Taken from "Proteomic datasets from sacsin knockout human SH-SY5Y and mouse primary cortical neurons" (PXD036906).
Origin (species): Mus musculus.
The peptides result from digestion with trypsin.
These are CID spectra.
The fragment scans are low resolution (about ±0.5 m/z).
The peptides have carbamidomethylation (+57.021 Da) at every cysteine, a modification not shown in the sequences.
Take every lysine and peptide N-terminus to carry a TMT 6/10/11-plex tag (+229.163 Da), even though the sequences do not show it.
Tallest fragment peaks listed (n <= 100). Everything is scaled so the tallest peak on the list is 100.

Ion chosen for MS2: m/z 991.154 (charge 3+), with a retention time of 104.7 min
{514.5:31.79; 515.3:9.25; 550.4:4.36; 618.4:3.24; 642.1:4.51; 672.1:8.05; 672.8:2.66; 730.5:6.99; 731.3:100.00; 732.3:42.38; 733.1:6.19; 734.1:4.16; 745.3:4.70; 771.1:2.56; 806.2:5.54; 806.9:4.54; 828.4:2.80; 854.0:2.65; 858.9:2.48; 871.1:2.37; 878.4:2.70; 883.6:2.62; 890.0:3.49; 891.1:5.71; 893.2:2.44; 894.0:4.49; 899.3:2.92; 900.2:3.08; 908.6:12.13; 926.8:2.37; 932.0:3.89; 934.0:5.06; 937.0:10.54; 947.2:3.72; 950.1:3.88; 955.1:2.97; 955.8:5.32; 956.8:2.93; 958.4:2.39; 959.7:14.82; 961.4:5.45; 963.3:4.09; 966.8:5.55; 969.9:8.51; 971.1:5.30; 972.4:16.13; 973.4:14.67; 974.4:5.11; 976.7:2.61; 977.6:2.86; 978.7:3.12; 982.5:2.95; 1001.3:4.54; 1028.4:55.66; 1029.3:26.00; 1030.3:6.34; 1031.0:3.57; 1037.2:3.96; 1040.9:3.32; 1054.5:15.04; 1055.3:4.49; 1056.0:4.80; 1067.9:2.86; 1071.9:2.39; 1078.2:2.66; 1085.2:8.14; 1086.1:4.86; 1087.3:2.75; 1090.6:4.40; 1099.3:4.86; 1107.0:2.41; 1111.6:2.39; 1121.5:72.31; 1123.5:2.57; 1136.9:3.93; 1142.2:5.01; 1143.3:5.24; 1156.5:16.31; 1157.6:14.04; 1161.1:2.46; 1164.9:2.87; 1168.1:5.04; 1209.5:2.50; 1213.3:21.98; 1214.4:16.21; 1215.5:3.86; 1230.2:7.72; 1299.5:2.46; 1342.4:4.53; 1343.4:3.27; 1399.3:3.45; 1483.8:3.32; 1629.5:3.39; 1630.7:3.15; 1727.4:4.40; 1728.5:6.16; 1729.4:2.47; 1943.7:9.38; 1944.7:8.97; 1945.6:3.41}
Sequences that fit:
#1 FQLLPPEPDDTFWGAPCEQPLER, 99%
Mods: only the fixed ones
Explained intensity: 54%
Bonds covered: 9 of 22
Organism: Mus musculus
Observed mass: 2970.440 Da
Residues the ladder does not order: F1-L3, P6-E7, P8-T11, P16-R23
Ion assignments:
y8+	1028.4
y8++	514.5
y10+	1156.5
y11++	672.1
y12++	745.3
y16++	959.7
y19++	1121.5
b3+	618.4
b4+	731.3
b5+	828.4
b7+	1054.5
b13++	908.6
b14++	937.0
b15++	972.4
b4+ isotope	732.3
y8+ isotope	1029.3
b7+ isotope	1055.3
y10+ isotope	1157.6